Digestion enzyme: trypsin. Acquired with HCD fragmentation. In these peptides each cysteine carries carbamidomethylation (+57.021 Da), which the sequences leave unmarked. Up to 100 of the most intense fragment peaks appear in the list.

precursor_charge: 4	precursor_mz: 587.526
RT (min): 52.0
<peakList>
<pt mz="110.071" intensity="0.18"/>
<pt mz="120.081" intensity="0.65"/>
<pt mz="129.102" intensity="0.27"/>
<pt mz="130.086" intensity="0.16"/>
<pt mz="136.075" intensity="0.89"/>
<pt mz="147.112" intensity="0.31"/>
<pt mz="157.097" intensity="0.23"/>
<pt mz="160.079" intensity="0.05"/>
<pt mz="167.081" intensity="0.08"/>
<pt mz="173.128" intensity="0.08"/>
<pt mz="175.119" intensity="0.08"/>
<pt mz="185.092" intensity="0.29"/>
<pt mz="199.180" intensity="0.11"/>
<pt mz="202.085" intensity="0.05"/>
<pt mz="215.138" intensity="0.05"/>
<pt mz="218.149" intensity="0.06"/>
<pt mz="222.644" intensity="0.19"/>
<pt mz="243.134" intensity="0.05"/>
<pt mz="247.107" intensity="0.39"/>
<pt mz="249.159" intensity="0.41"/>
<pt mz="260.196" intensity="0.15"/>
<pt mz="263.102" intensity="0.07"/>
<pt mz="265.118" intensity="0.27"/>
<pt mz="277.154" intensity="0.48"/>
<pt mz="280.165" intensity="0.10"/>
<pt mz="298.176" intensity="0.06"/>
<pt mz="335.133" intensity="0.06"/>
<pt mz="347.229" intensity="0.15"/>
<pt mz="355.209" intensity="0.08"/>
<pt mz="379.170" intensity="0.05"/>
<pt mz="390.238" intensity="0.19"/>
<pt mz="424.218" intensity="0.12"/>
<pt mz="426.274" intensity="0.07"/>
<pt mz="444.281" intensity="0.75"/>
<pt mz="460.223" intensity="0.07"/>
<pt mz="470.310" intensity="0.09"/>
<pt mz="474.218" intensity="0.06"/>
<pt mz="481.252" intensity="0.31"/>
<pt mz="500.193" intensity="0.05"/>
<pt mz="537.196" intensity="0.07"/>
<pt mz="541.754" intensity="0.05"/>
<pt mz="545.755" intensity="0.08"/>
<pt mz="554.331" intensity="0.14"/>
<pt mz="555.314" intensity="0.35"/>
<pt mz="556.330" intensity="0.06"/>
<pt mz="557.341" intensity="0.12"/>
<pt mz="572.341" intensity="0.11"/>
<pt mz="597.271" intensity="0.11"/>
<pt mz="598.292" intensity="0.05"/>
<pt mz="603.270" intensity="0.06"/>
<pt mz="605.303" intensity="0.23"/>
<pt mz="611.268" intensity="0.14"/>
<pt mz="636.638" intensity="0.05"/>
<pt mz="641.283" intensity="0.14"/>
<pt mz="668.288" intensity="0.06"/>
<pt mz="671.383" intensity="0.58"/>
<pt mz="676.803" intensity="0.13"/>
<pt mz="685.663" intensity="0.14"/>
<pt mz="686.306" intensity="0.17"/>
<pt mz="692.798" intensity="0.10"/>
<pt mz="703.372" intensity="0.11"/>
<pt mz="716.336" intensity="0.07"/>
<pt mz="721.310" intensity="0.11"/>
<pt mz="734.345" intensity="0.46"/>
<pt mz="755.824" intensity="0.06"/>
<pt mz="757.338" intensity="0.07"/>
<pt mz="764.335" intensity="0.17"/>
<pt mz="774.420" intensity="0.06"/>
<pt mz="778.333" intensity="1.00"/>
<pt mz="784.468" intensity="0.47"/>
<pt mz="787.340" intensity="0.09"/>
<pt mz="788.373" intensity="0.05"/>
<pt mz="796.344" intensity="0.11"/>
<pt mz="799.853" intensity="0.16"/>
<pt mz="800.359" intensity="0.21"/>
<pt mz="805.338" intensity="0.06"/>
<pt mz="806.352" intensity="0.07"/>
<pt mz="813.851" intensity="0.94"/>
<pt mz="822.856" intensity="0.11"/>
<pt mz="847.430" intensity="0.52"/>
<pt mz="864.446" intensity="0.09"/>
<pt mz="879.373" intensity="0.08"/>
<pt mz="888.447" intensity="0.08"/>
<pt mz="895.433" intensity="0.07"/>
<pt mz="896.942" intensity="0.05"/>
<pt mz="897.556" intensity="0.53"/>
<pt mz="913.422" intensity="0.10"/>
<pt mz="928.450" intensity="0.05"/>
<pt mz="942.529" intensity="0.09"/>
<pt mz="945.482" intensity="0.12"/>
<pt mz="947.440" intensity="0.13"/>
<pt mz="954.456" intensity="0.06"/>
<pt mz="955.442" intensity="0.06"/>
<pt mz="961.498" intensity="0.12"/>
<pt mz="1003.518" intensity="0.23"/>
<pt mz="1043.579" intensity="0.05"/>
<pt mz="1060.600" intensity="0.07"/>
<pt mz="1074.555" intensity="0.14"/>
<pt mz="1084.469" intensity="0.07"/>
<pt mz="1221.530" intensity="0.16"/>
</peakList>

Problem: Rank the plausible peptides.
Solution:
#1 EYFDYVREHYGNAMQPSIK [confident]

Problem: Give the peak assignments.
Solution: 110.071 (imm H), 120.081 (imm F), 129.102 (y1-H2O), 130.086 (y1-NH3), 136.075 (imm Y), 147.112 (y1), 222.644 (y4²⁺), 260.196 (y2), 263.102 (internal FD), 265.118 (a2), 280.165 (internal PSI-H2O), 298.176 (internal PSI), 335.133 (internal YGN), 347.229 (y3), 426.274 (y4-H2O), 444.281 (y4), 537.196 (b4-H2O), 554.331 (y5-H2O), 555.314 (y5-NH3), 572.341 (y5), 598.292 (y15³⁺), 611.268 (b9-H2O²⁺), 636.638 (y16³⁺), 685.663 (y17³⁺), 692.798 (b10-H2O²⁺), 703.372 (y6), 721.310 (b11-H2O²⁺), 774.420 (y7), 778.333 (b12-H2O²⁺), 787.340 (b12²⁺), 813.851 (b13-H2O²⁺), 822.856 (b13²⁺), 879.373 (b14-H2O²⁺), 896.942 (y15²⁺), 928.450 (y9-NH3), 945.482 (y9), 954.456 (y16²⁺), 1084.469 (b8-H2O), 1221.530 (b9-H2O)
Apparently also in the isolation window: SPSAEDVAGVLESYHAK/3 at m/z 587.29, with 185.092 (b2), 218.149 (y2), 355.209 (y3), 605.303 (y5), 734.345 (y6), 757.338 (b8), 847.430 (y7), 913.422 (b10), 1003.518 (y9), 1074.555 (y10)